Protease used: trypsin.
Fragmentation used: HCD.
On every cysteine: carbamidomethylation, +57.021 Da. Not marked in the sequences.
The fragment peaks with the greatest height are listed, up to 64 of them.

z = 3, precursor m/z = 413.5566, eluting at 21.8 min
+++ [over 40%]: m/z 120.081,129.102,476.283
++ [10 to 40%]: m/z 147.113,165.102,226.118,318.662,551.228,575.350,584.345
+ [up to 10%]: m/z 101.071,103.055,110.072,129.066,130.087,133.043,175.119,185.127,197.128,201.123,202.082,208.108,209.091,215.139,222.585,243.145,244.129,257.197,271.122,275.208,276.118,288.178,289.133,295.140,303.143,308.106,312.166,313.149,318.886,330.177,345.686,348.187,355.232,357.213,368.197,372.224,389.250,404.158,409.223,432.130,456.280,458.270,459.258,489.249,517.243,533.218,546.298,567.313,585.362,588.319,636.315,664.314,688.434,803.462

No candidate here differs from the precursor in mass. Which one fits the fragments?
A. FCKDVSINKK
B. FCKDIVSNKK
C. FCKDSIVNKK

Best fit: B

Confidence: near certain
Fragment matches: 120.081 (immonium F); 129.102 (y1-18); 130.087 (y1-17); 133.043 (immonium C(cam)); 147.113 (y1); 202.082 (internal-SN); 243.145 (internal-NK); 244.129 (internal-KD); 257.197 (y2-18); 275.208 (y2); 276.118 (b4(2+)); 288.178 (y5(2+)); 289.133 (internal-CK); 308.106 (b2); 312.166 (internal-SNK-18); 330.177 (internal-SNK); 357.213 (internal-KDI); 372.224 (y3-17); 389.250 (y3); 404.158 (internal-CKD); 456.280 (internal-KDIV); 458.270 (y4-18); 459.258 (y4-17); 476.283 (y4); 517.243 (internal-CKDI); 533.218 (b4-18); 546.298 (y9(2+)); 551.228 (b4); 575.350 (y5); 636.315 (a5); 664.314 (b5); 688.434 (y6); 803.462 (y7)